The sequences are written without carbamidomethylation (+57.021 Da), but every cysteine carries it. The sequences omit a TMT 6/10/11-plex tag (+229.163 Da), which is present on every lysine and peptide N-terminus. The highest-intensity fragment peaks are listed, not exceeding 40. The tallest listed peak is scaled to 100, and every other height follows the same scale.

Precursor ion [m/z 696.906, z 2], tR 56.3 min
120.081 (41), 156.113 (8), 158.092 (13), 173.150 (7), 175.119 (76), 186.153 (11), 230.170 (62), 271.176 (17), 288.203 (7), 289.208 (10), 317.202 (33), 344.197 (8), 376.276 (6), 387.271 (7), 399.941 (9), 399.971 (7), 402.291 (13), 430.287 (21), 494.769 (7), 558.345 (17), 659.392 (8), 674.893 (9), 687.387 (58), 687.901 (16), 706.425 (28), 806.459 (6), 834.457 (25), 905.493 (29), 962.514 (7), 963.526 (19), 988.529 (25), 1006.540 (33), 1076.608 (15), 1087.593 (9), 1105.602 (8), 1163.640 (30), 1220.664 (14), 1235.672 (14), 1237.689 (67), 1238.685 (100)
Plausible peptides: {"SLQEFATVLR": 0.99}
PTMs: only the fixed ones
Chemical formula: C60[13C]4H106N15[15N]O18
Bonds covered: 9 of 9
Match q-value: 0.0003
Observed mass: 1391.797 Da
Identified fragments: imm F 120.08, y1-NH3 158.09, y1 175.12, intact tag 230.17, y2-NH3 271.18, y2 288.20, a1 289.21, b1 317.20, y3 387.27, a2 402.29, b2 430.29, b3 558.35, a4 659.39, b4 687.39, precursor-H2O(2+) 687.90, y6 706.43, a5 806.46, b5 834.46, b6 905.49, y8 963.53, b7-H2O 988.53, b7 1006.54, y9 1076.61, b8-H2O 1087.59, b8 1105.60

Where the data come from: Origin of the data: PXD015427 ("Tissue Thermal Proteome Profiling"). The biological material was derived from Rattus norvegicus. Proteins were proteolysed with trypsin. The spectra come from Q Exactive, and fragmentation was by HCD.